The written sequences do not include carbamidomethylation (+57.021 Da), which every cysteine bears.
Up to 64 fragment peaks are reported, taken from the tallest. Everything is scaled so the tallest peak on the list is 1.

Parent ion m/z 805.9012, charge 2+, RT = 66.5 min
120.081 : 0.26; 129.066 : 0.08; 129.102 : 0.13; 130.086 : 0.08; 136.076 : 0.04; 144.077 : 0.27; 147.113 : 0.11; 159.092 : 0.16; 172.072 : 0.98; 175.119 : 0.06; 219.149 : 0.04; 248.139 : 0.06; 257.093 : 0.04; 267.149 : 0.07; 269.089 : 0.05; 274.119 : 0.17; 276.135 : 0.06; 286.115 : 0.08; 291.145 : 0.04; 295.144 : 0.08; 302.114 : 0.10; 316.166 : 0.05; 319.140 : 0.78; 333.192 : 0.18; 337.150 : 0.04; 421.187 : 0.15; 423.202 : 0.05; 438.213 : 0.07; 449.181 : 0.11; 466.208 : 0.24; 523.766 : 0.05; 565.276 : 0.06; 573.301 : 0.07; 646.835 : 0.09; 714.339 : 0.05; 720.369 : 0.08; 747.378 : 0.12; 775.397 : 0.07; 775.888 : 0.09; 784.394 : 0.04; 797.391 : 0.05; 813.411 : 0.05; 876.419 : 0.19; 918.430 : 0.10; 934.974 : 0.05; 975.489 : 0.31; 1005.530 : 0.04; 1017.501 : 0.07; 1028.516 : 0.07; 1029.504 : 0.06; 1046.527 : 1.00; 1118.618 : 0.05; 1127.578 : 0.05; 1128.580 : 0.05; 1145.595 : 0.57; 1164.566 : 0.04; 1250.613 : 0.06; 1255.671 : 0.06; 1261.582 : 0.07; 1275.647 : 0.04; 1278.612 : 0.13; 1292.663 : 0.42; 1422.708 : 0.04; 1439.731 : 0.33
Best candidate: [Carbamyl]-QFFVAVEREEWK (prob. 99%)
Mods: carbamylation on the N-terminus | Elemental formula: C75H107N19O21 | Calculated mass: 1609.7889 Da | Explained intensity: 82% | Cleavages seen: 9 of 11 | Protein match: Eukaryotic initiation factor 4A-III (EIF4A3, P38919) | Residues: 253-264 | Protein's organism: Homo sapiens | Order not shown by the fragments: R8-E10
Ion assignments:
* 1046.527 = y8
* 172.072 = b1
* 319.140 = b2
* 1145.595 = y9
* 1292.663 = y10
* 1439.731 = y11
* 975.489 = y7
* 144.077 = a1
* 120.081 = immonium F
* 466.208 = b3
* 876.419 = y6
* 333.192 = y2
* 159.092 = immonium W
* 1278.612 = b10
* 129.102 = y1-H2O
* 747.378 = y5
* 449.181 = b3-NH3
* 147.113 = y1
* 302.114 = b2-NH3
* 646.835 = y10++
* 295.144 = int. FF
* 720.369 = y11++
* 130.086 = y1-NH3
* 1028.516 = y8-H2O
* 1261.582 = b10-NH3
* 573.301 = y9++
* 267.149 = int. FF-CO
* 438.213 = a3
* 565.276 = b4
* 1029.504 = y8-NH3
* 1250.613 = a10
* 316.166 = y2-NH3
* 797.391 = prec-NH3++
* 1128.580 = y9-H2O 13C
* 523.766 = y8++
* 1127.578 = y9-H2O
* 291.145 = a2
* 1275.647 = y10-NH3
* 1422.708 = y11-NH3

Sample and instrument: This sample is of Homo sapiens origin. Digested with trypsin. Fragmentation technique: HCD.